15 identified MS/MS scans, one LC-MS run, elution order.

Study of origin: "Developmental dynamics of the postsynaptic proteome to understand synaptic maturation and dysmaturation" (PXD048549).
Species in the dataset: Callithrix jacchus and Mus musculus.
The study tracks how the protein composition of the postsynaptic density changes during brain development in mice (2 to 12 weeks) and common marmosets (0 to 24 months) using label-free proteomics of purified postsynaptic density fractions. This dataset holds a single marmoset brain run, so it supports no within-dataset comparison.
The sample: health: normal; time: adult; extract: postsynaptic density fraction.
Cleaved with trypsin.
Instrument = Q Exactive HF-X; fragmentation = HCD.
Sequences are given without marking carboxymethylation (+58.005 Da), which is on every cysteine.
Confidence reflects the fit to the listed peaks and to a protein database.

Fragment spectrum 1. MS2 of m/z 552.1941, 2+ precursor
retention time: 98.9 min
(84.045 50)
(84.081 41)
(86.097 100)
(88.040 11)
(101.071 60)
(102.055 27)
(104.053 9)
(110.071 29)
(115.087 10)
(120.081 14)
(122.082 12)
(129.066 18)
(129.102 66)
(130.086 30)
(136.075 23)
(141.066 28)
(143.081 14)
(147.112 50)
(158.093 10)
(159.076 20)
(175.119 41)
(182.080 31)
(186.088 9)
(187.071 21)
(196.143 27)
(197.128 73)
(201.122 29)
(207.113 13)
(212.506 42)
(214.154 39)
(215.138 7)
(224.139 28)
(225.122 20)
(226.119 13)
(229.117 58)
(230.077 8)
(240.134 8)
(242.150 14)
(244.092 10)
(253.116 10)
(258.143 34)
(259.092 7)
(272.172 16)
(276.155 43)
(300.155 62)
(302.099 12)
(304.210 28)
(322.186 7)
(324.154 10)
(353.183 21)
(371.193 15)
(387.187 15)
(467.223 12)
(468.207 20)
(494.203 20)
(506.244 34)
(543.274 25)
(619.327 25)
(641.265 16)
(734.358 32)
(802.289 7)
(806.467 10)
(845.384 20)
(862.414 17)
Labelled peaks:
mz,ion
175.119,y_1
494.203,y_4
641.265,y_5
802.289,y_6
187.071,b_2
302.099,b_3
158.093,y_1-NH3
159.076,a_2
88.040,immonium D
120.081,immonium F
Top candidate: ADDCFCASR (fairly confident)
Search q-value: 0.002; Order not shown by the fragments: A1-D2, C6-S8
Probable co-eluting peptide: QLQDLTEEK/2 at m/z 552.28, with y_1 147.112, b_2 242.150, y_2 276.155, y_4 506.244, y_5 619.327, y_6 734.358, y_7 862.414

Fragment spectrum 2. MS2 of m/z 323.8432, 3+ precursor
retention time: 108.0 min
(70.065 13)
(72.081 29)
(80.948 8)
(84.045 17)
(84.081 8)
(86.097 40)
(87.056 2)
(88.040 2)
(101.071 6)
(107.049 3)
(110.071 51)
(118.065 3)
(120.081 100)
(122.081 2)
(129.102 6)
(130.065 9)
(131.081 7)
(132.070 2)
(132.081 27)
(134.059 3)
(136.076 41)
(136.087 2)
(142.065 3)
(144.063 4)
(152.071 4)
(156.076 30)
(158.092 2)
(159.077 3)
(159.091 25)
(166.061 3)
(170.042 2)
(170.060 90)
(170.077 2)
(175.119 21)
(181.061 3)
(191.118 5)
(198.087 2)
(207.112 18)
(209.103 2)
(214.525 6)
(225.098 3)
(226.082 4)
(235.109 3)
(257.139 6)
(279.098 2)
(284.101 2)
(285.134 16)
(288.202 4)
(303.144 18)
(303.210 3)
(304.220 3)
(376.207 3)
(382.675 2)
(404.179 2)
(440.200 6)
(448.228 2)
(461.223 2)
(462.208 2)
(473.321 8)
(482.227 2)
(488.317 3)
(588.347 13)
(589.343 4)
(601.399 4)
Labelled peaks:
mz,ion
175.119,y_1
303.210,y_2
473.321,y_4
588.347,y_5
376.207,y_6++
158.092,y_1-NH3
191.118,a_2
84.081,immonium K-NH3
86.097,immonium L/I
88.040,immonium D
120.081,immonium F
136.076,immonium Y
Top candidate: FAYDGLKR (confident)
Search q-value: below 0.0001; Order not shown by the fragments: F1-A2, G5-L6

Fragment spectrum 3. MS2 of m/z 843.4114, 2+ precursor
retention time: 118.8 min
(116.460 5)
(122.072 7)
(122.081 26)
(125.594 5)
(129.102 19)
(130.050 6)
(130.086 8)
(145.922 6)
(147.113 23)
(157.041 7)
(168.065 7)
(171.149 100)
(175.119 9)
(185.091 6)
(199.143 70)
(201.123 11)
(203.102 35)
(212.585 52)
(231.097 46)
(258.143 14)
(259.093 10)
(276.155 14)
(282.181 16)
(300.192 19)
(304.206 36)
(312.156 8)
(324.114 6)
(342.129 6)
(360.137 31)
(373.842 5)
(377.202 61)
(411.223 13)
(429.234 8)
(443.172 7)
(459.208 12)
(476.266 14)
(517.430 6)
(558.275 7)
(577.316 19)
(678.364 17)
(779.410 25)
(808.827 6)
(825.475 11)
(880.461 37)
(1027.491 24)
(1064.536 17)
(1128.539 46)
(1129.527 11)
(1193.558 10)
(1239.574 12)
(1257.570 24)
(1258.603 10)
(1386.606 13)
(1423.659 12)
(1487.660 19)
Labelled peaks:
mz,ion
147.113,y_1
276.155,y_2
377.202,y_3
476.266,y_4
577.316,y_5
678.364,y_6
779.410,y_7
880.461,y_8
1027.491,y_9
1128.539,y_10
1257.570,y_11
1386.606,y_12
1487.660,y_13
199.143,b_2
300.192,b_3
429.234,b_4
558.275,b_5
129.102,y_1-H2O
130.086,y_1-NH3
258.143,y_2-H2O
1064.536,y_10-CH4SO
1239.574,y_11-H2O
282.181,b_3-H2O
411.223,b_4-H2O
171.149,a_2
185.091,int(TT-H2O)
201.123,int(VT)
203.102,int(TT)
231.097,int(TE)
259.093,int(EE)
342.129,int(TEE-H2O)
360.137,int(TEE)
459.208,int(VTEE)
Top candidate: VVTEETM[Oxidation]TTTTVTEK (confident)
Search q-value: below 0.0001; Order not shown by the fragments: none

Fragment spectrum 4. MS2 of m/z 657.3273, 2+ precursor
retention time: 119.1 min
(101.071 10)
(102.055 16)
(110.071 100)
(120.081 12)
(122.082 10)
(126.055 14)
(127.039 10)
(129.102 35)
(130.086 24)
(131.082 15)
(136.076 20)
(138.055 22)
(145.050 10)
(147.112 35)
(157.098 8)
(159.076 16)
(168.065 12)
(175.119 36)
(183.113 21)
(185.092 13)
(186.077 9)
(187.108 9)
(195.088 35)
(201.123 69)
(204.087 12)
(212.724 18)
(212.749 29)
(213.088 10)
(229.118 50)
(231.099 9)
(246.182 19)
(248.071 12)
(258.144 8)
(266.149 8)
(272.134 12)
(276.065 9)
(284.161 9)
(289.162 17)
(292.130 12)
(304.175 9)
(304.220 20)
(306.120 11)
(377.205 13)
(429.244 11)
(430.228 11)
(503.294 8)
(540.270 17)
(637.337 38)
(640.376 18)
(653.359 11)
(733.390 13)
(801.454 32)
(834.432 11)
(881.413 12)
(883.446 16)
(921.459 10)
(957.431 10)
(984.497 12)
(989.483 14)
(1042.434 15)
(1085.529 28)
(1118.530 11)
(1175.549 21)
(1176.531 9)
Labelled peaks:
mz,ion
147.112,y_1
377.205,y_3
540.270,y_4
653.359,y_5
883.446,y_7
984.497,y_8
1085.529,y_9
229.118,b_2
129.102,y_1-H2O
130.086,y_1-NH3
258.144,y_2-H2O
201.123,a_2
102.055,immonium E
136.076,immonium Y
Top candidate: VETTTEIYTEK (confident)
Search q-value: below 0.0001; Order not shown by the fragments: V1-E2, T5-E6, T9-E10

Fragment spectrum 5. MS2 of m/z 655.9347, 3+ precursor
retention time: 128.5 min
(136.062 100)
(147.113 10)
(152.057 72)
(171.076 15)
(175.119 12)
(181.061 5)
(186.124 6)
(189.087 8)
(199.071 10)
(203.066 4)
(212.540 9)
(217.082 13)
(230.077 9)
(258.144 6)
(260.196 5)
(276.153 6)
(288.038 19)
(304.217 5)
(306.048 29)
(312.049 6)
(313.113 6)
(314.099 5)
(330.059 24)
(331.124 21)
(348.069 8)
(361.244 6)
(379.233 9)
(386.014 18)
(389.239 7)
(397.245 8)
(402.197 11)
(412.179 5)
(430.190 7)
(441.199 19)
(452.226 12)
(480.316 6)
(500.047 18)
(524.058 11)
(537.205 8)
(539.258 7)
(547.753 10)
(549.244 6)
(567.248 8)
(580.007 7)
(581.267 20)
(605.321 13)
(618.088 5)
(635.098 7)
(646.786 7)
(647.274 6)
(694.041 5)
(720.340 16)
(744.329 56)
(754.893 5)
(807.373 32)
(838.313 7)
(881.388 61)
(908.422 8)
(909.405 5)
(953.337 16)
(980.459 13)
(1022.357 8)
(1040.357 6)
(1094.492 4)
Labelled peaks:
mz,ion
147.113,y_1
276.153,y_2
389.239,y_3
720.340,y_6
807.373,y_7
908.422,y_8
217.082,b_2
331.124,b_4
258.144,y_2-H2O
199.071,b_2-H2O
313.113,b_4-H2O
537.205,b_6-H2O
838.313,b_8-H2O
953.337,b_9-H2O
189.087,a_2
Top candidate: ESGGSHWDDSTSDSELEK (confident)
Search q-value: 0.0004; Order not shown by the fragments: E1-S2, S5-S10, D13-E15

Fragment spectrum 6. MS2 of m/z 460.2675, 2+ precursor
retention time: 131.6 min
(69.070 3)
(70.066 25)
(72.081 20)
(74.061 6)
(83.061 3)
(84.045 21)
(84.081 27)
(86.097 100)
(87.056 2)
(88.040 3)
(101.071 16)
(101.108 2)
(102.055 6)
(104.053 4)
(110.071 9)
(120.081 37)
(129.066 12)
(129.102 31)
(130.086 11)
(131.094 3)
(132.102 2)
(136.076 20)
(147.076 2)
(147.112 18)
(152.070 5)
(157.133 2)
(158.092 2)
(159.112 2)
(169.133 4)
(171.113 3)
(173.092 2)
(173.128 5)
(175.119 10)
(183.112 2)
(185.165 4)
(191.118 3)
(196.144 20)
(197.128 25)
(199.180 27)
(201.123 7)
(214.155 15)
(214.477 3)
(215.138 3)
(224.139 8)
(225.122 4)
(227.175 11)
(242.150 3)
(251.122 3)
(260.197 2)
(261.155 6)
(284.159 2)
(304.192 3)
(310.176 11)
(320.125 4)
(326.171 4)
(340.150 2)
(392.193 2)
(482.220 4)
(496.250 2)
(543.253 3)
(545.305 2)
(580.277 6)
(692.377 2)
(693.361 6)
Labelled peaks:
mz,ion
147.112,y_1
261.155,y_2
392.193,y_3
580.277,y_5
693.361,y_6
227.175,b_2
129.102,y_1-H2O
130.086,y_1-NH3
199.180,a_2
320.125,int(STM)
74.061,immonium T
84.081,immonium K-NH3
86.097,immonium L/I
87.056,immonium N
101.108,immonium K
104.053,immonium M
Top candidate: ILISTMNK (confident)
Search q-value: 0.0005; Order not shown by the fragments: S4-T5

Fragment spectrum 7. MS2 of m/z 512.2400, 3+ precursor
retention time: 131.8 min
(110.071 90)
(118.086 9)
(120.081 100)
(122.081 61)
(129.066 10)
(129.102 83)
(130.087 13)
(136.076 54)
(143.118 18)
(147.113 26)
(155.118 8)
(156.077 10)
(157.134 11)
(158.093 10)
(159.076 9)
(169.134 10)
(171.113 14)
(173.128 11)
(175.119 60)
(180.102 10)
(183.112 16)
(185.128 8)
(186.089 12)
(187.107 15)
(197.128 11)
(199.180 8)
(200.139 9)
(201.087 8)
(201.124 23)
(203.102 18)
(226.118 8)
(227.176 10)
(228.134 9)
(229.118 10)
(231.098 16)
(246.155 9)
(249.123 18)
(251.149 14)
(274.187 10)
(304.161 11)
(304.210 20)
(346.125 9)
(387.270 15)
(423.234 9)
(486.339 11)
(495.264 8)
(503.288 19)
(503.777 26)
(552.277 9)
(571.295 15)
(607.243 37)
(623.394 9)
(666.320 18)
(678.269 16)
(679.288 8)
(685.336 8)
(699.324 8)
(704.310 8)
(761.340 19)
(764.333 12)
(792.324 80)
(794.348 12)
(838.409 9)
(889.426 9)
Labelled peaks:
mz,ion
175.119,y_1
423.234,y_3
552.277,y_4
666.320,y_5
699.324,y_11++
158.093,y_1-NH3
704.310,b_6-H2O
110.071,immonium H
120.081,immonium F
Top candidate: HDREPSFNETFR (fairly confident)
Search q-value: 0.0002; Order not shown by the fragments: D2-F7, T10-F11

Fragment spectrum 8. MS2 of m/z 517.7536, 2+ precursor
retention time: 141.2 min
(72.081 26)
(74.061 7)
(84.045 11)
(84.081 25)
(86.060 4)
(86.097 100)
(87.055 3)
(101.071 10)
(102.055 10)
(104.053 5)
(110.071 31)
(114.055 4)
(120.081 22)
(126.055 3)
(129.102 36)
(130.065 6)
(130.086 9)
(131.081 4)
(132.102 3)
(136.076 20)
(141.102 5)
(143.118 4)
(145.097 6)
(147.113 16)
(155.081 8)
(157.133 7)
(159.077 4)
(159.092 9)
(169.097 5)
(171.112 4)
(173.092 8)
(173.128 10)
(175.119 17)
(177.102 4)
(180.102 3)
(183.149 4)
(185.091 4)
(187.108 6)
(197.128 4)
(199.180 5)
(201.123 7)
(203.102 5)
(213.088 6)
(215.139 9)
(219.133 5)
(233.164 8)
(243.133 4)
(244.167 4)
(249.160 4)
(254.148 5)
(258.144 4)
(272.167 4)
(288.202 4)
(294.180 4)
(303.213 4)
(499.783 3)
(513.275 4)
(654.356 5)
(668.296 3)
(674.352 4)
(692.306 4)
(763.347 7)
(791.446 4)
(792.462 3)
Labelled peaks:
mz,ion
147.113,y_1
692.306,y_6
763.347,y_7
159.077,b_2
129.102,y_1-H2O
130.086,y_1-NH3
254.148,b_3-H2O
131.081,a_2
244.167,a_3
72.081,immonium V
84.081,immonium K-NH3
86.097,immonium L/I
104.053,immonium M
Top candidate: ASLACGPMVK (fairly confident)
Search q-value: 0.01; Order not shown by the fragments: A1-S2, C5-V9

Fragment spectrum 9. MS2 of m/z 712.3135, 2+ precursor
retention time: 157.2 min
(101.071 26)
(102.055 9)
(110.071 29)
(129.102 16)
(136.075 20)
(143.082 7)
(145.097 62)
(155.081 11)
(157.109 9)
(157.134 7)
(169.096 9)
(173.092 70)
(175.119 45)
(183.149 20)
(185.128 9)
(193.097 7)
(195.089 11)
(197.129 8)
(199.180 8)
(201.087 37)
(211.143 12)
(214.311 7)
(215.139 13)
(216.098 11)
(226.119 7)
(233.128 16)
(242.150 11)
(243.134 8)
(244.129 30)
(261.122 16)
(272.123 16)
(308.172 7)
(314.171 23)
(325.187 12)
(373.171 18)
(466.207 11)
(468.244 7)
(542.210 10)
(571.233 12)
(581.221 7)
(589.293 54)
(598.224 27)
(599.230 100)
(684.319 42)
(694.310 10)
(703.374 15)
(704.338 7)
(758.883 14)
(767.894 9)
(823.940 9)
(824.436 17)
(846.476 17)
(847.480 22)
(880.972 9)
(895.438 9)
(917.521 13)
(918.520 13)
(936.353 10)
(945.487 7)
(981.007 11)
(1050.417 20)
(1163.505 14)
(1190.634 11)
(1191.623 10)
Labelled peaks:
mz,ion
175.119,y_1
589.293,y_5
1050.417,y_9
1163.505,y_10
261.122,b_2
157.109,y_1-H2O
233.128,a_2
102.055,immonium E
136.075,immonium Y
Top candidate: YPLNCADPTSER (fairly confident)
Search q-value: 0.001; Order not shown by the fragments: Y1-P2, N4-D7, P8-E11

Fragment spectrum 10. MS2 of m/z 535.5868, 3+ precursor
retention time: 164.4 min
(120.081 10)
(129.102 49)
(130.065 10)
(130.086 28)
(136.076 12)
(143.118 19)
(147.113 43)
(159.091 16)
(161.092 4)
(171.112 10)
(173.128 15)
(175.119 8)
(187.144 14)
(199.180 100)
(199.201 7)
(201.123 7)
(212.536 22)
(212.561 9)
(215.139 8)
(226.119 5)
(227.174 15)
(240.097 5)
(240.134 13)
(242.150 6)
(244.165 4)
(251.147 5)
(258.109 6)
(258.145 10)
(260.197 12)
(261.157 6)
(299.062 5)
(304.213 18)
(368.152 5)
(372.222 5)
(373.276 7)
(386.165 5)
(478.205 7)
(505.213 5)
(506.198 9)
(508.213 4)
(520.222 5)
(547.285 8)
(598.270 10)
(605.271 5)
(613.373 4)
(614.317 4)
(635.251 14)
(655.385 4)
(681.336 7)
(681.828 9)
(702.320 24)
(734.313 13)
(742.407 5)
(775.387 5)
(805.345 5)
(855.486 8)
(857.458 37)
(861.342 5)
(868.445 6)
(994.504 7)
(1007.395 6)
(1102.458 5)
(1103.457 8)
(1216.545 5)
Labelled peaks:
mz,ion
147.113,y_1
520.222,y_4
635.251,y_5
734.313,y_6
805.345,y_7
681.336,y_11++
614.317,b_5
129.102,y_1-H2O
130.086,y_1-NH3
258.145,y_2-H2O
1102.458,y_9-H2O
1103.457,y_9-NH3
1216.545,y_10-NH3
159.091,immonium W
Top candidate: NEKLEWAVDDEEK (confident)
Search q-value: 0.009; Order not shown by the fragments: N1-E2, K3-E5, D10-E12

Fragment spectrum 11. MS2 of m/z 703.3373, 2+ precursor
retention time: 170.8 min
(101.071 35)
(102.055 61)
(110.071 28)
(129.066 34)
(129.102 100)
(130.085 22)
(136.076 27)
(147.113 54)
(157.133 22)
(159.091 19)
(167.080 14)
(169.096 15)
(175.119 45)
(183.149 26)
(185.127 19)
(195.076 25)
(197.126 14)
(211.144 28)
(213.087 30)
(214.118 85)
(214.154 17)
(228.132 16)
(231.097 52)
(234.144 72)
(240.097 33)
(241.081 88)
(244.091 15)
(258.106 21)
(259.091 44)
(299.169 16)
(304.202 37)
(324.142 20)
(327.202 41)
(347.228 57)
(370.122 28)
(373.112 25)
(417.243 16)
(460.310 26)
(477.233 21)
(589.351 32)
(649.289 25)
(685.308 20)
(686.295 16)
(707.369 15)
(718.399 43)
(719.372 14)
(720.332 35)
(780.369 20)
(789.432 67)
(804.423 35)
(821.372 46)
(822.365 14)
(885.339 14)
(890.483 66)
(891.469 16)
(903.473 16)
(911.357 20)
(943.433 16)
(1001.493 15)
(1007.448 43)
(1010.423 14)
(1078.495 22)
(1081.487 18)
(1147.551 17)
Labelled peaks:
mz,ion
147.113,y_1
234.144,y_2
347.228,y_3
460.310,y_4
589.351,y_5
718.399,y_6
789.432,y_7
890.483,y_8
259.091,b_2
129.102,y_1-H2O
130.085,y_1-NH3
241.081,b_2-H2O
370.122,b_3-H2O
102.055,a_1
231.097,a_2
101.071,immonium Q
Top candidate: EEEQTAEEILSK (confident)
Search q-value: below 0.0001; Order not shown by the fragments: E3-Q4

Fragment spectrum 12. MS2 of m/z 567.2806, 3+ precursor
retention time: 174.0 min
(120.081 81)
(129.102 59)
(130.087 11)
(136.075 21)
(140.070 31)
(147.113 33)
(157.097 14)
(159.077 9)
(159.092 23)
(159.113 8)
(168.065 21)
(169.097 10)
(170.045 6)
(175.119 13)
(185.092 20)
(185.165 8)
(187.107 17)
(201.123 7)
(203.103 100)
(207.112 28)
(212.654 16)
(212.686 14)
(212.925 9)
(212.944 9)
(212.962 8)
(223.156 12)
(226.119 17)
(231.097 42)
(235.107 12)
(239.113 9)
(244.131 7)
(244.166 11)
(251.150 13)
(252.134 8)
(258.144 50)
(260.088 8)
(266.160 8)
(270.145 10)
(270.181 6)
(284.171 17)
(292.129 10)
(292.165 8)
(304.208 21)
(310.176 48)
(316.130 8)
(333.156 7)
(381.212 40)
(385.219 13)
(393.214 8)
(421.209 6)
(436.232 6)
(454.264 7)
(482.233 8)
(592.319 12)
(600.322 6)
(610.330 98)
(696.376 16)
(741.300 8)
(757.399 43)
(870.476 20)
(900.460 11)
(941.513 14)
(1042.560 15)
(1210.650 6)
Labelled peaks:
mz,ion
147.113,y_1
284.171,y_2
385.219,y_3
610.330,y_5
757.399,y_6
870.476,y_7
941.513,y_8
1042.560,y_9
1210.650,y_11
231.097,b_2
129.102,y_1-H2O
130.087,y_1-NH3
266.160,y_2-H2O
592.319,y_5-H2O
741.300,b_8-H2O
203.103,a_2
157.097,int(SP-CO)
169.097,int(PA)
185.092,int(SP)
226.119,int(PQ)
239.113,int(TH)
252.134,int(PAT-H2O)
260.088,int(GDS)
270.145,int(PAT)
454.264,int(PATAL)
120.081,immonium F
Top candidate: TEGDSPATALFPQTHK (confident)
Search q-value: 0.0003; Order not shown by the fragments: T1-E2, G3-S5, P6-A7, P12-Q13

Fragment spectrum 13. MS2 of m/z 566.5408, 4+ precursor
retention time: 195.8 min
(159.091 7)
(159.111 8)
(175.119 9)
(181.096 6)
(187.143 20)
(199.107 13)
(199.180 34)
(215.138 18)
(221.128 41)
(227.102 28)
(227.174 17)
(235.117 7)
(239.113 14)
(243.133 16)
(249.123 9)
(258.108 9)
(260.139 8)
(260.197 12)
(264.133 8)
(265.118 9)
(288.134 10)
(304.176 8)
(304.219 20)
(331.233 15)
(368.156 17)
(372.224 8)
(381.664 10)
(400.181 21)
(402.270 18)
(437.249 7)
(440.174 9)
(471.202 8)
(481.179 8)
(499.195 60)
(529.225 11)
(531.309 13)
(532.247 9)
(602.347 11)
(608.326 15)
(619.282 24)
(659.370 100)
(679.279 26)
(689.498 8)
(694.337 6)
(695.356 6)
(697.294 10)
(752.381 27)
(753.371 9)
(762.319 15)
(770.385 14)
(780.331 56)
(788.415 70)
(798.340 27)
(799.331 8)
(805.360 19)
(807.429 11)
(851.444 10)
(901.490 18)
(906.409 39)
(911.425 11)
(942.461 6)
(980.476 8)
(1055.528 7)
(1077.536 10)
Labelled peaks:
mz,ion
175.119,y_1
608.326,y_5
695.356,y_6
752.381,y_7
851.444,y_8
980.476,y_9
1077.536,y_10
249.123,b_2
942.461,b_9
221.128,a_2
Top candidate: TFTGEHVVALMPEVGSPQHAR (fairly confident)
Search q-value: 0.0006; Order not shown by the fragments: T1-F2, T3-A9, L10-M11, P17-A20

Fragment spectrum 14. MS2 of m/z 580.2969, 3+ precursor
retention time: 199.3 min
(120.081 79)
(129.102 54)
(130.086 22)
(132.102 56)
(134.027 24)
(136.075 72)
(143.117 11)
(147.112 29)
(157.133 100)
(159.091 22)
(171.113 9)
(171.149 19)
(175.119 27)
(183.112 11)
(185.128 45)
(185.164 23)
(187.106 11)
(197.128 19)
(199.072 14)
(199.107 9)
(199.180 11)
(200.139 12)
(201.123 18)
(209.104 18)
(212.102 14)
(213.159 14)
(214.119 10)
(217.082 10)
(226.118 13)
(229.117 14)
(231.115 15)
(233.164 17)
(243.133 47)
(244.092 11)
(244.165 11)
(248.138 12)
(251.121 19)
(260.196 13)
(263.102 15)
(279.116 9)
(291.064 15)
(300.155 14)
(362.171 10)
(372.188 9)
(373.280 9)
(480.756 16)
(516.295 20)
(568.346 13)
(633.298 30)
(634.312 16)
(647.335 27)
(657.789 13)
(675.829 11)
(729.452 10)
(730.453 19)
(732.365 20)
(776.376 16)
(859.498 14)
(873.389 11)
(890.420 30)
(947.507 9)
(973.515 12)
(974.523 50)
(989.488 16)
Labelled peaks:
mz,ion
147.112,y_1
647.335,y_6
776.376,y_7
890.420,y_8
989.488,y_9
675.829,y_12++
732.365,b_13++
129.102,y_1-H2O
130.086,y_1-NH3
873.389,y_8-NH3
372.188,b_3-NH3
633.298,b_5-H2O
248.138,a_2
244.092,int(EGG)
362.171,int(FDV)
120.081,immonium F
Top candidate: QFIFDVVNEGGEKEK (fairly confident)
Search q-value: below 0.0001; Order not shown by the fragments: Q1-I3, F4-V6, G10-K13
Probable co-eluting peptide: ALDEGDIALLK/2 at m/z 579.33, with b_2 185.128, y_2 260.196, b_3 300.155, y_3 373.280, y_7 729.452, y_9 973.515

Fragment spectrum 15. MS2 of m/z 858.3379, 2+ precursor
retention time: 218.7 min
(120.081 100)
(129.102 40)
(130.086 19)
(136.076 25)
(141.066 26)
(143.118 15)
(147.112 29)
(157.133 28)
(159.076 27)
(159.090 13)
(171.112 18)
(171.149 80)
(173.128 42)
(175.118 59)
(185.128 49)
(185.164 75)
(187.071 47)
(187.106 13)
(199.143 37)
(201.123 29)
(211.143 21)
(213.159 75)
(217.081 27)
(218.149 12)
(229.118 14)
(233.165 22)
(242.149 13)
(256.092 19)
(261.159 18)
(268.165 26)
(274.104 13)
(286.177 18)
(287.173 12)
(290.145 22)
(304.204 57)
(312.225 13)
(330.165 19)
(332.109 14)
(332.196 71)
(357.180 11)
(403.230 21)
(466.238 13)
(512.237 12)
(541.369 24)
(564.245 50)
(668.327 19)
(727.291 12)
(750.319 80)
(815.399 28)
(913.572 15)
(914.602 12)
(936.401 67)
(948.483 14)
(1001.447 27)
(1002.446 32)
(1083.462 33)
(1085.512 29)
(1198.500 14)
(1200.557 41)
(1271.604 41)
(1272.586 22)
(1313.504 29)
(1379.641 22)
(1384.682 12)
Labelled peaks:
mz,ion
175.118,y_1
290.145,y_2
403.230,y_3
564.245,y_4
750.319,y_5
936.401,y_6
1083.462,y_7
1198.500,y_8
1313.504,y_9
187.071,b_2
274.104,b_3
256.092,b_3-H2O
159.076,a_2
332.109,int(SED)
120.081,immonium F
159.090,immonium W
Top candidate: GESEDDFWWCIDR (confident)
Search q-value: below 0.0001; Order not shown by the fragments: G1-E2